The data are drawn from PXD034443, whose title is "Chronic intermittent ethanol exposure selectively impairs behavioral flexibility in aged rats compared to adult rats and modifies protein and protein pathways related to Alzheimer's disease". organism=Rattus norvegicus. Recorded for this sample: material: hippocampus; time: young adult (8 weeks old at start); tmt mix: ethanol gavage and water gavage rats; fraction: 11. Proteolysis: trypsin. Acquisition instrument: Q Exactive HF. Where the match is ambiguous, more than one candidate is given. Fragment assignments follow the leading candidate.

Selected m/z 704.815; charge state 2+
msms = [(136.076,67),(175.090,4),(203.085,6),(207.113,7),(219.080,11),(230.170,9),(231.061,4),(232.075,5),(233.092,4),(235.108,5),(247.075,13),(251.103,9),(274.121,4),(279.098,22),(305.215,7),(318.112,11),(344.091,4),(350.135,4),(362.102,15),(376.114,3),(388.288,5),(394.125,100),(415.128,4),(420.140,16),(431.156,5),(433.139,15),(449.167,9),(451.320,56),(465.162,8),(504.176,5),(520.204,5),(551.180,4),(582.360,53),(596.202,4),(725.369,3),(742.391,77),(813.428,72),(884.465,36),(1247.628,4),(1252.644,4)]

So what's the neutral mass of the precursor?
By the relation M = (m/z − 1.00728) × 2, M is 1407.615 Da.

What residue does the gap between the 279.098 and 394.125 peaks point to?
A gap of 115.027 fits aspartate (D), residue mass 115.027.

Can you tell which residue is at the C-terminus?
Lysine, i.e. K.

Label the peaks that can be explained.
136.076: imm. Y | 175.090: int. MA-CO | 203.085: int. MA | 219.080: int. DM-CO | 231.061: int. DD | 232.075: int. AC[+57.0215] | 247.075: int. DM | 251.103: a2 | 274.121: int. MAA | 279.098: b2 | 305.215: whole tag | 318.112: int. DMA | 362.102: int. DDM | 376.114: b3-H2O | 394.125: b3 | 433.139: int. DDMA | 451.320: y1 | 582.360: y2 | 596.202: b5 | 725.369: y3-NH3 | 742.391: y3 | 813.428: y4 | 884.465: y5

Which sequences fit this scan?
YDDMAAC[+57.0215]MK[+304.2071] (confidence 99%)

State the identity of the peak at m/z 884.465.
The ion at m/z 884.465 is y5, corresponding to the last 5 residues (AACMK), charge 1+.